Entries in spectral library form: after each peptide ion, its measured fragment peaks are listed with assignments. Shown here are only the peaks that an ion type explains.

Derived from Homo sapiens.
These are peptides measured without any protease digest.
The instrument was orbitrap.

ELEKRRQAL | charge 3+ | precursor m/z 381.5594
132.102 13 y1
225.124 4 b2-18
243.135 2 b2
300.852 2 y7^3
322.205 5 y5^2
371.228 3 int(LEK)
397.736 6 b6-18^2
487.300 3 y4
497.282 4 b8-18^2
497.777 8 b8-17^2
626.375 3 y5-17
754.476 10 y6-17
771.496 44 y6
900.539 100 y7
922.528 11 b7-18
940.529 18 b7
996.601 4 y8-17
1011.572 55 b8
1013.624 34 y8
Match probability: 99%

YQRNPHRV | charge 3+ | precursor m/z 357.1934
136.076 100 imm(Y)
206.128 2 y3^2
235.120 4 int(PH)
257.161 3 y2-17
274.188 9 y2
285.167 2 int(QR)
294.165 3 int(HR)
394.219 3 y3-17
399.210 3 int(QRN)
411.247 26 y3
448.231 8 b3
491.273 3 y4-17
508.300 35 y4
534.279 5 a4
545.248 2 b4-17
562.275 12 b4
605.317 2 y5-17
622.341 5 y5
778.445 8 y6
889.477 22 y7-17
906.503 36 y7
935.460 4 b7-17
Match probability: 99%

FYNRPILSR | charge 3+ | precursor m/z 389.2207
120.081 100 imm(F)
136.076 41 imm(Y)
158.093 5 y1-17
175.119 19 y1
183.149 2 int(PI-28)
211.144 2 int(PI)
245.126 3 y2-17
262.152 3 y2
271.152 4 int(NR)
278.115 2 int(YN)
283.146 7 a2
293.190 2 y5^2
362.729 2 y6-17^2
375.236 6 y3
434.215 4 int(YNR)
488.320 3 y4
500.791 3 y8-18^2
581.285 2 b4
585.373 31 y5
724.447 3 y6-17
741.479 4 y6
838.492 12 y7-17
855.517 43 y7
1001.550 4 y8-17
1018.581 71 y8
Match probability: 99%

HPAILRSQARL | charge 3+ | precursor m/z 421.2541
132.102 3 y1
141.103 9 int(PA-28)
169.098 13 int(PA)
235.120 6 b2
271.177 1 y2-17
282.182 4 int(PAI)
288.147 3 b3-18
359.242 1 y3
487.298 2 y4
574.332 7 y5
713.407 10 y6-17
730.435 3 y6
826.492 16 y7-17
939.576 11 y8-17
956.602 11 y8
1010.613 12 y9-17
1027.639 25 y9
1107.668 9 y10-17
1124.693 100 y10
1130.656 18 b10
Match probability: 99%

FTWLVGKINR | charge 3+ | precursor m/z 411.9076
120.081 100 imm(F)
159.092 22 imm(W)
175.120 7 y1
186.124 4 int(GK)
221.129 12 a2
260.140 16 int(TW-28)
270.125 3 int(TW-18)
272.137 2 y2-17
272.177 14 int(WL-28)
288.135 16 int(TW)
289.163 3 y2
300.171 4 int(WL)
398.277 4 int(LVGK)
401.219 2 int(TWL)
402.247 10 y3
530.342 5 y4
570.337 5 y5-17
587.364 58 y5
669.406 5 y6-17
686.433 64 y6
782.490 3 y7-17
799.517 45 y7
985.601 3 y8
Match probability: 99%

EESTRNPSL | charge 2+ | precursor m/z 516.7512
132.102 20 y1
219.135 4 y2
231.098 31 a2
241.083 19 b2-18
259.094 7 b2
316.188 15 y3
459.232 11 int(STRN)
568.322 14 y5-18
585.264 17 b5-18
586.332 7 y5
603.275 5 b5
687.381 11 y6
689.326 5 a6
699.308 100 b6-18
717.319 23 b6
756.403 5 y7-18
774.412 71 y7
883.395 10 b8-18
901.402 5 b8
903.458 5 y8
Match probability: 99%